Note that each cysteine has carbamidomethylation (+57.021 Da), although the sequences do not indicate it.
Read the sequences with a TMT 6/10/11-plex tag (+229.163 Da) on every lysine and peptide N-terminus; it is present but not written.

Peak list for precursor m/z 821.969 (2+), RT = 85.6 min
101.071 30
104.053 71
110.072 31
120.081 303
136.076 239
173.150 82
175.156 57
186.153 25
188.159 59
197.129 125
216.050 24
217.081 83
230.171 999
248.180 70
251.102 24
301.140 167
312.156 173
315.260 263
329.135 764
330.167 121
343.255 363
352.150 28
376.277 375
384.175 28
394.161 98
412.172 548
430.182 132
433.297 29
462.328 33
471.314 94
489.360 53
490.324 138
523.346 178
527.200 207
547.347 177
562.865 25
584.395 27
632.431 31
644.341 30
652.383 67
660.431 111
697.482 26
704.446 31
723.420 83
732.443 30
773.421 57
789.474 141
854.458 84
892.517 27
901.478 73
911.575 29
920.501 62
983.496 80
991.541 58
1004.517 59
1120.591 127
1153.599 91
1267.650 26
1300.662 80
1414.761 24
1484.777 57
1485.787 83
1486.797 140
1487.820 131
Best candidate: LFGIEMAEFK (prob. 99%)
Modified residues: only the fixed ones; Theoretical neutral mass: 1641.9206 Da; Protein's organism: Oreochromis niloticus; Order not fixed by the main ion series: none
Marked peaks:
ion	m/z
immonium M	104.05
immonium F	120.08
tag ion	230.17
a1	315.26
b1	343.26
y1	376.28
a2	462.33
b2	490.32
y2	523.35
b3	547.35
a4	632.43
y3	652.38
b4	660.43
y4	723.42
b5	789.47
y5	854.46
a6	892.52
b6	920.50
y6	983.50
b7	991.54
b8	1120.59
y8	1153.60
b9	1267.65
y9	1300.66

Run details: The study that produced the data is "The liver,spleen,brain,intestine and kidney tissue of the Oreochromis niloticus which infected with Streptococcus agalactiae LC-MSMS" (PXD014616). This sample is of Oreochromis niloticus niloticus origin. Sample conditions: fraction: 5. Enzymatic digestion was performed using trypsin. Fragmentation was carried out by HCD, with Q Exactive as the instrument.